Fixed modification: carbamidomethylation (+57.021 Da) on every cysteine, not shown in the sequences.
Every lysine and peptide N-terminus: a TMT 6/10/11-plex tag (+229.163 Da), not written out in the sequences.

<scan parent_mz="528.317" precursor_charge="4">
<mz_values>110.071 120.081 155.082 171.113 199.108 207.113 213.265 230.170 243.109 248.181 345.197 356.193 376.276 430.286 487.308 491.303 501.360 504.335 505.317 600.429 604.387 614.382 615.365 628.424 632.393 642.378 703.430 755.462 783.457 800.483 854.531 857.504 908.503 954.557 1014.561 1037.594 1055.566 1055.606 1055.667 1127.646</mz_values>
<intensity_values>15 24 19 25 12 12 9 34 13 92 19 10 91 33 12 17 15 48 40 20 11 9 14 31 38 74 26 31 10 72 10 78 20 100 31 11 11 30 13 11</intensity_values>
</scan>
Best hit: LSVVLNQLCVLHEK, probability 99%
Modifications: only the fixed ones | Matched intensity: 39% | Cleavages seen: 9 of 13 | Species: Homo sapiens | Observed mass: 2109.239 Da | Specificity: one end was not made by the enzyme
Assigned peaks:
376.276	y1
505.317	y2
642.378	y3
755.462	y4
854.531	y5
1014.561	y6
1127.646	y7
430.286	b2
628.424	b4
487.308	y2-H2O
501.360	a3
600.429	a4
356.193	int(LNQ)
110.071	imm H
230.170	intact tag

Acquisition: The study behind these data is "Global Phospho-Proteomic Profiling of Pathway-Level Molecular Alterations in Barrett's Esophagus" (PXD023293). Taxon: Homo sapiens. Digestion: trypsin. The data come from Q Exactive HF-X. Fragment peaks have been charge-reduced to 1+ wherever their charge could be determined.